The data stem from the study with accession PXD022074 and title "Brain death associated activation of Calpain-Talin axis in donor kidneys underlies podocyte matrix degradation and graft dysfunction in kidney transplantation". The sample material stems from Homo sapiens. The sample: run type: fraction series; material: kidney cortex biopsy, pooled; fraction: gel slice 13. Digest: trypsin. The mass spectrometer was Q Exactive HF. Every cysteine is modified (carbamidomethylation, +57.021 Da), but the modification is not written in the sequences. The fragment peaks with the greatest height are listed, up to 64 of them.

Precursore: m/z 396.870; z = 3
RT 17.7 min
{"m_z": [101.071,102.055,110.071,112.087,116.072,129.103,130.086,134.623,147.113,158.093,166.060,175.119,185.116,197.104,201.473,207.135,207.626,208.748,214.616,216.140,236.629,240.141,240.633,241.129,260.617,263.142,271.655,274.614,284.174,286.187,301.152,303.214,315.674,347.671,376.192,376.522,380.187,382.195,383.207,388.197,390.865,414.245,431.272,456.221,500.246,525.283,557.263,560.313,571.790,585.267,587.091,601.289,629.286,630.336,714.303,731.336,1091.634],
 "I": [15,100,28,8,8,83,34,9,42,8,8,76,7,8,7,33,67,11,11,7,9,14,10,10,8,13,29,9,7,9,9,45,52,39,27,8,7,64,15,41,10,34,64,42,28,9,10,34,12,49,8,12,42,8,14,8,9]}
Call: [Delta:H(2)C(2)]-TRESEEQKR
Match confidence: 0.75
Other possibilities: anything else, probability 0.25
Fragment matches: 101.071 imm(Q); 102.055 imm(E); 112.087 imm(R-NH3); 158.093 y1-NH3; 175.119 y1; 207.626 y3-NH3^2; 216.140 y3^2; 271.655 y4-H2O^2; 284.174 b2; 286.187 y2-NH3; 303.214 y2; 380.187 y6-NH3^2; 390.865 precursor-H2O^3; 414.245 y3-NH3; 431.272 y3; 500.246 b4; 560.313 y4; 601.289 a5; 629.286 b5